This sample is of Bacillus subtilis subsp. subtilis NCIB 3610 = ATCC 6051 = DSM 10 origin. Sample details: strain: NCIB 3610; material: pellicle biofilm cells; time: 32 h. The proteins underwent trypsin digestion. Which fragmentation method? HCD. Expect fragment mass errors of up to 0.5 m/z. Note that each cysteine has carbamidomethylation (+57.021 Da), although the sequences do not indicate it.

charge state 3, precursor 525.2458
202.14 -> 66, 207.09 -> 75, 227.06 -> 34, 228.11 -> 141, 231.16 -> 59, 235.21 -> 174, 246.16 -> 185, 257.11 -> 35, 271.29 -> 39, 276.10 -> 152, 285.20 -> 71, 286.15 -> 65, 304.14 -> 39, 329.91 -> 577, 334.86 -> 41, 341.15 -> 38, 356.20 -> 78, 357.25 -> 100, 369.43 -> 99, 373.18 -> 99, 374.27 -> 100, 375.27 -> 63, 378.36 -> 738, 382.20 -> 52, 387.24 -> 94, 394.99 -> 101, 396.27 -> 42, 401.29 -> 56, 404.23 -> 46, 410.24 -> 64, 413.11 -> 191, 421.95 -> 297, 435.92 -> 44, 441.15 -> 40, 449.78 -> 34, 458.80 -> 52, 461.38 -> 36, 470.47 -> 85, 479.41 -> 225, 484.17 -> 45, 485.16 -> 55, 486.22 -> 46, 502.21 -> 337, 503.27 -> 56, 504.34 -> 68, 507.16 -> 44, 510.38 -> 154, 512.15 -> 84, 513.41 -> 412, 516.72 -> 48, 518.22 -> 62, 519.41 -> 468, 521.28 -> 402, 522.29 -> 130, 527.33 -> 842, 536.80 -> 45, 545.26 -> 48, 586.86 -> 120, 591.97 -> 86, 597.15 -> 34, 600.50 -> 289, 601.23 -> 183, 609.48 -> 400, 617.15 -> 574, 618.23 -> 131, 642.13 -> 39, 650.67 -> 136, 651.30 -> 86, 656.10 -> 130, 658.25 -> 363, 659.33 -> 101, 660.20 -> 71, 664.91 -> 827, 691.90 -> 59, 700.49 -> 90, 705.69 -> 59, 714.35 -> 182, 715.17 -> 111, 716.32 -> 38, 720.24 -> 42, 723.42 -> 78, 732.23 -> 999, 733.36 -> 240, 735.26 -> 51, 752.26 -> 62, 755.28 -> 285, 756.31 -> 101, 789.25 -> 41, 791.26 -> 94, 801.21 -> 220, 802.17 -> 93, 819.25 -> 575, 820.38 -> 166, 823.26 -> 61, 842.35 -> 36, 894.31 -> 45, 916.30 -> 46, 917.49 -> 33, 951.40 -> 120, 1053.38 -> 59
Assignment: RETDDDSPHFQVK [99%]
Calculated mass: 1572.7168 Da; Bonds covered: 10 of 12; Stretches of unproven order: R1-T3
Peak labels:
228.11: y2-18
246.16: y2
329.91: y5^2+
356.20: y3-18
374.27: y3
378.36: y6^2+
387.24: b3
410.24: b7^2+
421.95: y7^2+
458.80: b8^2+
479.41: y8^2+
484.17: b4-18
485.16: b4-17
502.21: b4
519.41: p-18^3+
521.28: y4
522.29: y4 M+1
527.33: b9^2+
536.80: y9^2+
601.23: b10^2+
617.15: b5
618.23: b5 M+1
658.25: y5
659.33: y5 M+1
664.91: b11^2+
714.35: b12^2+
732.23: b6
733.36: b6 M+1
755.28: y6
756.31: y6 M+1
801.21: b7-18
802.17: b7-18 M+1
819.25: b7
820.38: b7 M+1
842.35: y7
916.30: b8
917.49: b8 M+1
1053.38: b9